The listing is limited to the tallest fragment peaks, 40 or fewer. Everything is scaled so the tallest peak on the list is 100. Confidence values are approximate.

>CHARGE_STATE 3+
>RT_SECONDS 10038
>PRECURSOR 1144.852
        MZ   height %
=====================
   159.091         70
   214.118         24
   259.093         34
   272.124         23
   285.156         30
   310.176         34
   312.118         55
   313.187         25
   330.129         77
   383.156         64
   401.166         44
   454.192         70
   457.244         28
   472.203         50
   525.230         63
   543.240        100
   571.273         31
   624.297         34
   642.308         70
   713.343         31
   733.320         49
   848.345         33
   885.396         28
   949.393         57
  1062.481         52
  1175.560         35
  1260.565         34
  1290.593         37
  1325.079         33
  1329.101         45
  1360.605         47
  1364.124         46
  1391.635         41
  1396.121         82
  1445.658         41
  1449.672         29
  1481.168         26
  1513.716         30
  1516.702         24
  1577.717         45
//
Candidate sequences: not identified

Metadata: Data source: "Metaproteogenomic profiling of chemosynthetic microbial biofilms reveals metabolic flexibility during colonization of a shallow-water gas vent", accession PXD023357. Experimental condition: organism: microbial mat metagenome (Epsilon- and Gammaproteobacteria); material: filamentous microbial biofilm; setting: shallow-water marine gas vent, about 3 m depth; extract: total protein, Laemmli buffer and urea, in-gel trypsin digest; method: label-free nanoLC-MS/MS, C18, Q Exactive HF, data-dependent acquisition. For digestion, trypsin was used.